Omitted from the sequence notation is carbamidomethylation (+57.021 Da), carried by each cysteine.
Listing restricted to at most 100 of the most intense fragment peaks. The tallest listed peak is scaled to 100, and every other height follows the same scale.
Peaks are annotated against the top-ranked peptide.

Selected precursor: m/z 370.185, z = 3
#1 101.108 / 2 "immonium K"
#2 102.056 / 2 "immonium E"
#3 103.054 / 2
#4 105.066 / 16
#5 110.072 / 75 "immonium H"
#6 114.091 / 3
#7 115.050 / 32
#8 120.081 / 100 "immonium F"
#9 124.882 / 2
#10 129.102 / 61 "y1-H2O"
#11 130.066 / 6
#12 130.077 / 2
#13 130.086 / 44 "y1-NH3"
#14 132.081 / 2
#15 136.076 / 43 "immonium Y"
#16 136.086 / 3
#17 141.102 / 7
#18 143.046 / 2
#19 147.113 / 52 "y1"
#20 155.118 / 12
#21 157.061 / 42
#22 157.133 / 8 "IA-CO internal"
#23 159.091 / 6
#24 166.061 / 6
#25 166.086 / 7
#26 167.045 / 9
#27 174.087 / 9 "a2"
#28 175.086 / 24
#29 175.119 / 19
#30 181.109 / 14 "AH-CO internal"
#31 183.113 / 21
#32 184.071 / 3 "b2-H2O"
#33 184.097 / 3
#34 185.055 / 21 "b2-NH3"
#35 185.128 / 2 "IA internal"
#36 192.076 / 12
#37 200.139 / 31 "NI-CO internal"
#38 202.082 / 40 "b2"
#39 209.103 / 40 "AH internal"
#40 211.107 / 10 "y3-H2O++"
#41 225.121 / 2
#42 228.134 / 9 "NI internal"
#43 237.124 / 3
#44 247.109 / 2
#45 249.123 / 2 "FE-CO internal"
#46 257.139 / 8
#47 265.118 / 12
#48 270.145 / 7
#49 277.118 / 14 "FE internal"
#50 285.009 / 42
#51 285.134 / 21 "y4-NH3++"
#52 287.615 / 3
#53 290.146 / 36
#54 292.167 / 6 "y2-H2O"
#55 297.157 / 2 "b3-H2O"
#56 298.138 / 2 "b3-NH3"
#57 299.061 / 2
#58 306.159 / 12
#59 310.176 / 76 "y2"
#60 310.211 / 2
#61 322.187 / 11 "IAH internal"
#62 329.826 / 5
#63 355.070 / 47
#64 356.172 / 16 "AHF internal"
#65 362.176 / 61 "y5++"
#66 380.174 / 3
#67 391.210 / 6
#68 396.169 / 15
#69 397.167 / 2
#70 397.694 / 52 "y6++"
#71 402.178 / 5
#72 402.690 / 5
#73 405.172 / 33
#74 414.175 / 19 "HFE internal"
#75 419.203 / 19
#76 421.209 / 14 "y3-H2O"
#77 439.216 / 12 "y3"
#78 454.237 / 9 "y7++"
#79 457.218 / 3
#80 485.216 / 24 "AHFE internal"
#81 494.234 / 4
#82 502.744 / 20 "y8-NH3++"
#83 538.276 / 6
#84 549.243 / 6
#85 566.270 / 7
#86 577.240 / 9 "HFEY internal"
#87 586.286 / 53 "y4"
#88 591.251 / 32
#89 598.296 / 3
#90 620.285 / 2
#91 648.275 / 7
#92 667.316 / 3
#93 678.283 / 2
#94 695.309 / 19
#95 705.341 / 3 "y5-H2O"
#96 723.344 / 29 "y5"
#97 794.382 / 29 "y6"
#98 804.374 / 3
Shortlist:
- SNIAHFEYK (0.99)
PTMs: none | Elemental formula: C51H73N13O15 | Cleavages seen: 7 of 8 | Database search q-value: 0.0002 | Neutral mass: 1107.533 Da

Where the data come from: Species sampled: Aedes aegypti aegypti. Aedes aegypti females were injected with dsRNA against eggshell organizing factor 1 (EOF1) or a firefly luciferase control, then blood fed. Eggshells from mature follicles were isolated and their proteins compared by proteomics to find proteins changed by EOF1 knockdown. Eggshells enriched by Dounce homogenization and filtration, extracted in 6 M guanidine HCl, ethanol precipitated, run 1 cm into SDS-PAGE gel, in-gel trypsin/LysC digestion, Q Exactive Plus nanoESI LC-MS/MS. Sample conditions: material: eggshell from mature ovarian follicles; extract: 6 M guanidine hydrochloride extraction, gel band; time: 4 days after blood meal. The digestion used trypsin. MS/MS acquired on Q Exactive Plus.